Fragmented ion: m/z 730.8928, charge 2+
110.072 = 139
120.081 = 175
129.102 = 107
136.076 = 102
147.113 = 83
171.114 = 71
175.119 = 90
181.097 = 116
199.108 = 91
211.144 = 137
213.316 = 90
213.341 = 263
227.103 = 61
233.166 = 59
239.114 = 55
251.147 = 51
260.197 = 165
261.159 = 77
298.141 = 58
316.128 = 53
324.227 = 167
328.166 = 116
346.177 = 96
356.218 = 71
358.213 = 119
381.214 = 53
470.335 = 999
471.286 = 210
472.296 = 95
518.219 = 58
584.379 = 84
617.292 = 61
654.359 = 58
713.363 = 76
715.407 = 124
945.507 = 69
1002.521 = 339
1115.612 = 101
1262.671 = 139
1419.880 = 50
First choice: PTFIGTEPSLGVSR
Certainty: strong, 90%
Other contenders: none
PTMs: none | Theoretical neutral mass: 1459.7671 Da | Explained intensity: 32% | Backbone bonds with an ion: 6 of 13 | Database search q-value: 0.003 | From protein: Branched-chain-amino-acid aminotransferase, mitochondrial isoform X1 (bcat2, A0AC58ILX1) | Protein positions: 265-278 | Taxon: Danio rerio | Measured neutral mass: 1459.771 Da | Residues whose order the peaks leave open: P1-T2, T6-E7, P8-S13
Explained peaks:
* 175.119 = y1
* 715.407 = y7
* 358.213 = y7^2
* 945.507 = y9
* 1002.521 = y10
* 1115.612 = y11
* 1262.671 = y12
* 199.108 = b2
* 346.177 = b3
* 181.097 = b2-H2O
* 328.166 = b3-H2O
* 171.114 = a2
* 120.081 = imm. F

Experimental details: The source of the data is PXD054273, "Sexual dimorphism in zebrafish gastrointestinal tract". Sample origin: Danio rerio. Experimental condition: material: gastrointestinal tract. Enzymatic digestion was performed using trypsin. Which instrument and fragmentation? Q Exactive HF and HCD.